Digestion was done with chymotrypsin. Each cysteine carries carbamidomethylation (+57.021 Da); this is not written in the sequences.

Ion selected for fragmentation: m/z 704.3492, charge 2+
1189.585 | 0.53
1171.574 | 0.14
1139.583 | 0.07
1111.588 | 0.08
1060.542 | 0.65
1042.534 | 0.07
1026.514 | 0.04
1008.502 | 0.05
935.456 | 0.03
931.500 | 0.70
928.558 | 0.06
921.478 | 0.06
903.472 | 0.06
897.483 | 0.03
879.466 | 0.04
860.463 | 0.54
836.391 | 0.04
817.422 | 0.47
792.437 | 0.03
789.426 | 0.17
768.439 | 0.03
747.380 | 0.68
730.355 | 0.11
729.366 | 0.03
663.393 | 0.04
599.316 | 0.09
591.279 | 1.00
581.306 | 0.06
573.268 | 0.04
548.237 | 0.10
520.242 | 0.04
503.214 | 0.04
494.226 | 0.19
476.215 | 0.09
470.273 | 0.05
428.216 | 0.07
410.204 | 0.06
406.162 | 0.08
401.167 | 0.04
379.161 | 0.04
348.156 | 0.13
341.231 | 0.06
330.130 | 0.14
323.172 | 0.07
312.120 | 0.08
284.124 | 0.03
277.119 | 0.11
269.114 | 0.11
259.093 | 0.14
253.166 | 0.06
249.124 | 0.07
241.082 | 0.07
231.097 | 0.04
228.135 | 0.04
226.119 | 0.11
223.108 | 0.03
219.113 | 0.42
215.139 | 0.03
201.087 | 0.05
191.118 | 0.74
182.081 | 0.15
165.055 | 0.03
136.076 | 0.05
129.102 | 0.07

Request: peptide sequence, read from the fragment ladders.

Precursor m/z 704.3492 at 2+ works out to 1406.684 Da neutral mass.

y ladder, starting at 19.018 for water plus a proton, read from the C-terminus:
y1 182.081: +163.063 = Y
y2 269.114: +87.033 = S
y4 494.226: +225.112 = maybe P + Q; order not shown
y5 591.279: +97.053 = P
y6 747.380: +156.101 = R
y7 860.463: +113.083 = L/I
y8 931.500: +71.037 = A
y9 1060.542: +129.042 = E
y10 1189.585: +129.043 = E
What remains between the final y ion and the whole peptide (MH+)? 218.11 = maybe A + F; order not shown

Stepping through the b ions from the N-terminus, beginning from a proton (1.007):
b2 219.113: +218.106 = maybe A + F; order not shown
b3 348.156: +129.043 = E
b5 548.237: +200.081 = maybe A + E; order not shown
b7 817.422: +269.185 = maybe L/I + R; order not shown
b? 1139.583: +322.161 = an unresolved gap
From: last b ion; to: whole peptide (MH+ - H2O); difference: 250.10 = maybe S + Y; order not shown

These singly charged ions give only part of the sequence: {218.106}EEALRP{225.112}SY. L = Leu or Ile.

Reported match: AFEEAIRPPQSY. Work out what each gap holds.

AF accounts for the 218.106 gap (calc. 218.106).
PQ accounts for the 225.112 gap (calc. 225.111).
Total: 1406.683 Da calculated, 1406.684 Da from the precursor.

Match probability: 0.99
What each peak is: imm(Y) (136.08), y1+ (182.08), a2+ (191.12), int(EA) (201.09), b2+ (219.11), int(PQ) (226.12), int(EE-CO) (231.10), int(EE-H2O) (241.08), int(FE-CO) (249.12), int(EE) (259.09), y2+ (269.11), int(FE) (277.12), int(EEA-H2O) (312.12), int(PPQ) (323.17), int(EEA) (330.13), int(AIR) (341.23), b3+ (348.16), y3-H2O+ (379.16), int(FEE) (406.16), int(PPQS) (410.20), int(EAIR) (470.27), y4-H2O+ (476.22), y4+ (494.23), a5+ (520.24), b5+ (548.24), y5-H2O+ (573.27), y5+ (591.28), y6-H2O+ (729.37), y6-NH3+ (730.36), y6+ (747.38), a7+ (789.43), b7+ (817.42), y7+ (860.46), y8+ (931.50), y9-H2O+ (1042.53), y9+ (1060.54), a10+ (1111.59), b10+ (1139.58), y10-H2O+ (1171.57), y10+ (1189.59)